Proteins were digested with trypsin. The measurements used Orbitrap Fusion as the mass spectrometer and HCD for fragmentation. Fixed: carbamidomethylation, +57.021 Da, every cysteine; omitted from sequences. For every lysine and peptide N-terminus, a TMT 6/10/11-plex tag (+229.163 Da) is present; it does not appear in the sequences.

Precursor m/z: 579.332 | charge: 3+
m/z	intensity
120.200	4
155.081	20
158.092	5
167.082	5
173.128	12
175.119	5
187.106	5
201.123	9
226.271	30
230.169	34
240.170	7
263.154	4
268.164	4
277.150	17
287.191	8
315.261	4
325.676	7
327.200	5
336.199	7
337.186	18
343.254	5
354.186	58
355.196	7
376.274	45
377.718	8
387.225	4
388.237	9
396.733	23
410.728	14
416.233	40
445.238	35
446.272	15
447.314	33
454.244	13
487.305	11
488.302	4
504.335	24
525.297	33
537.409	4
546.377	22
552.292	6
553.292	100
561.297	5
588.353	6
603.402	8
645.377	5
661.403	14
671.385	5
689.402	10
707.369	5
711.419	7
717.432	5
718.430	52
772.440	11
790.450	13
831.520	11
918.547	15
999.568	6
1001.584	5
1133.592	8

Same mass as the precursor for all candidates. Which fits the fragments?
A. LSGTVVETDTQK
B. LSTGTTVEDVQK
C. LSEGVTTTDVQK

Result: B, LSTGTTVEDVQK. In terms of matched b and y ions, the counts are 6 for A, 9 for B and 6 for C.

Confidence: 0.99
Fragment matches: [(376.274, "y(1)"), (504.335, "y(2)"), (603.402, "y(3)"), (718.430, "y(4)"), (343.254, "b(1)"), (588.353, "b(4)"), (689.402, "b(5)"), (790.450, "b(6)"), (1133.592, "b(9)"), (487.305, "y(2)-17"), (772.440, "b(6)-18"), (315.261, "a(1)"), (661.403, "a(5)"), (230.169, "whole tag")]